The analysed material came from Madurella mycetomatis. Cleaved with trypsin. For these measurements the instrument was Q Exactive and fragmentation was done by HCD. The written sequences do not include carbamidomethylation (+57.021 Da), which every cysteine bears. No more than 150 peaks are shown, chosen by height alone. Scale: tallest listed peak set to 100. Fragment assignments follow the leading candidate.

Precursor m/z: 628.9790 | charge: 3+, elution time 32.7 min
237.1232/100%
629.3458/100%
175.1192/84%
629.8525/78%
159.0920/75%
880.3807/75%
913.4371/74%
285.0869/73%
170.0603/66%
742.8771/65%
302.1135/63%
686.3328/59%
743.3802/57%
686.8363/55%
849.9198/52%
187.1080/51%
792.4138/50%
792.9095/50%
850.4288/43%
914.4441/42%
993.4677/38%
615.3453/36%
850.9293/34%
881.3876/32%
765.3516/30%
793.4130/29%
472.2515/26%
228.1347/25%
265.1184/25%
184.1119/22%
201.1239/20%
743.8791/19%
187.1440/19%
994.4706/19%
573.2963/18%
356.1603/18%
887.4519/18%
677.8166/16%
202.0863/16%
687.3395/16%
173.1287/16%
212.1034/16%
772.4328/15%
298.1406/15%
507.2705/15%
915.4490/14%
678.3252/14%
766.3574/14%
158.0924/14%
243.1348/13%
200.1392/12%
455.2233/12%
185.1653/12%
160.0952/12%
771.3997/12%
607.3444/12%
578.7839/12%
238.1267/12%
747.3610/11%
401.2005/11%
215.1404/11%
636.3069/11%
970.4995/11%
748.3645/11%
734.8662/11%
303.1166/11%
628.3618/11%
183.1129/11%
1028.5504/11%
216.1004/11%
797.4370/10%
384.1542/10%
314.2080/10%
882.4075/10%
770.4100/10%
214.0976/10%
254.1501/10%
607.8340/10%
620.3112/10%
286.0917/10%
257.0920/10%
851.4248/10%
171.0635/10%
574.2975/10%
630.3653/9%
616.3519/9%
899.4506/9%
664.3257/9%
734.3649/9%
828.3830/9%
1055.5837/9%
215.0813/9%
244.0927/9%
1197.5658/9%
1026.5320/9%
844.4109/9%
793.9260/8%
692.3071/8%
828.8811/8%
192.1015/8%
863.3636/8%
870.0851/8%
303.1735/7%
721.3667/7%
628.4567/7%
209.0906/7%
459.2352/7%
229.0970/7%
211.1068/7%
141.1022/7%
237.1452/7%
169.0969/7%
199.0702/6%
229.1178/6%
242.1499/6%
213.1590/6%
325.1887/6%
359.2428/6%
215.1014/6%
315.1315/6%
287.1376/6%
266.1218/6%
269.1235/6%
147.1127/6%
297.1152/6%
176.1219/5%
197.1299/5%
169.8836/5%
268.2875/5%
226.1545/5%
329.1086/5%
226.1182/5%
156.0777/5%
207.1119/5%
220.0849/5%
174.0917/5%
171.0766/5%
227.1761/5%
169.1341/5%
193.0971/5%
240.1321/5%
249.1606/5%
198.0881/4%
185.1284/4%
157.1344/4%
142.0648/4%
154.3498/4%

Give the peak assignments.
y1 +R at 175.1192; y4 +PAE at 472.2515; y5 +T at 573.2963; y8 +PNE at 913.4371; y10^2 +SR at 578.7839; y12^2 +NT at 686.3328; y13^2 +L at 742.8771; y14^2 +V at 792.4138; y15^2 +D at 849.9198; b2 +WD at 302.1135; y1-NH3 at 158.0924; y2-NH3 at 287.1376; y4-NH3 at 455.2233; y11-H2O^2 at 620.3112; y12-NH3^2 at 677.8166; y13-NH3^2 at 734.3649; b13-NH3^2 at 747.3610; PAE internal at 298.1406; imm(W) at 159.0920; imm(W) 13C at 160.0952; y1 13C at 176.1219; b2 13C at 303.1166; y5 13C at 574.2975; y12^2 13C at 686.8363; y12^2 13C2 at 687.3395; y13-NH3^2 13C at 734.8662; y13^2 13C at 743.3802; y13^2 13C2 at 743.8791; y14^2 13C at 792.9095; y14^2 13C2 at 793.4130; y15^2 13C at 850.4288; y15^2 13C2 at 850.9293; y15^2 13C3 at 851.4248; y8 13C at 914.4441; y8 13C2 at 915.4490

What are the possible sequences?
* WDVLNTSRPNETPAER: 99%

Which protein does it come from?
Rho-GTPase-activating protein 8 (MMYC01_205592, A0A175W3Z8), residues 332 to 347.

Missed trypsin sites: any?
No missed sites.

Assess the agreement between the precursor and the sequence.
The m/z should be 628.9781 in theory, so the error is +1.4 ppm.

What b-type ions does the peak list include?
b2.